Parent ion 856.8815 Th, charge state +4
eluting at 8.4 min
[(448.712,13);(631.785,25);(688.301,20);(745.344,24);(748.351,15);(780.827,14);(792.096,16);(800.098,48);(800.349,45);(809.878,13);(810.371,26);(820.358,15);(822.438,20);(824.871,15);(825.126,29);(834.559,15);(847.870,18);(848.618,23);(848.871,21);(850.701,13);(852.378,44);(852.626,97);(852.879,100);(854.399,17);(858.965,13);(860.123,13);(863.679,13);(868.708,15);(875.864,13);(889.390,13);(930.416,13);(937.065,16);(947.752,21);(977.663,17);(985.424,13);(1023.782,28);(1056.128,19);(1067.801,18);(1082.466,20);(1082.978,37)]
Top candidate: EVQTQHTTAQHNLEC(cam)QASQDKDQEDLQSR - tentative, 60%
Measured neutral mass: 3423.497 Da
Peaks accounted for: y18++ (1082.466) | y20+++ +QH (810.371) | b15++ (889.390) | b22+++ (850.701) | precursor-H2O++++ (852.378) | precursor-NH3++++ (852.626) | precursor-NH3++++ iso1 (852.879)

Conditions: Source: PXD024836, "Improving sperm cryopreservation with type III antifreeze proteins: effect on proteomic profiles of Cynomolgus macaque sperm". Cleavage enzyme: trypsin. Instrument used: timsTOF Pro.